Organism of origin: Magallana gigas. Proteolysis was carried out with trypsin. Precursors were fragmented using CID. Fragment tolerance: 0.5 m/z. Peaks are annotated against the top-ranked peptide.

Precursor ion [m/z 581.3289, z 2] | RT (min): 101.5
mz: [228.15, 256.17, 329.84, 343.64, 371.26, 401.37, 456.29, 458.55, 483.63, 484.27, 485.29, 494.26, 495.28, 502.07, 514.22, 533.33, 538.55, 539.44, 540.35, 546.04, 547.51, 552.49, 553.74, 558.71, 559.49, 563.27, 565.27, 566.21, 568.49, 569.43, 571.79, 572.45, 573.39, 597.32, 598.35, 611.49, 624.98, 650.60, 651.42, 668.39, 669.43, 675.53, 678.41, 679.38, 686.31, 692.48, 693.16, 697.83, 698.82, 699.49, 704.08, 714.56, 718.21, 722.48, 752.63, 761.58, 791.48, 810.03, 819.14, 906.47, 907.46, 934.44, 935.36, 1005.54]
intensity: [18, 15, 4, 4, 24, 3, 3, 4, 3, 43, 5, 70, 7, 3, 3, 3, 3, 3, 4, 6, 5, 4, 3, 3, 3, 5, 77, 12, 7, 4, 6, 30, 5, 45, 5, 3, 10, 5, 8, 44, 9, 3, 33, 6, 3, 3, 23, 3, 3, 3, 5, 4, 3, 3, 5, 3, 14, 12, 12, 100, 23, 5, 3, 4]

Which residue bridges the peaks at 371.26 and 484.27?
The match is leucine or isoleucine (L/I): gap 113.01, residue mass 113.08.

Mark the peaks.
y4 494.26
y5 +A 565.27
y6 +L 678.41
y7 +L 791.48
y8 +D 906.47
y9 +V 1005.54
b2 +[Carbamidomethyl]-VV 256.17
b3 +D 371.26
b4 +L 484.27
b5 +L 597.32
b6 +A 668.39
a2 228.15
a4 456.29
parent-H2O²⁺ 572.45
b4 iso1 485.29
y4 iso1 495.28
y5 iso1 566.21
b5 iso1 598.35
b6 iso1 669.43
y6 iso1 679.38
y8 iso1 907.46

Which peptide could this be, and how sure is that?
[Carbamidomethyl]-VVDLLAPYSK - probable

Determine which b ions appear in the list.
b2, b3, b4, b5 and b6.

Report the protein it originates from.
ATP synthase subunit beta (A0A8W8M9U1), residues 187 to 196 (other genes whose proteins hold it: 3).

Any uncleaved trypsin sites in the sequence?
No.

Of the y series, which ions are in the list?
y4, y5, y6, y7, y8 and y9.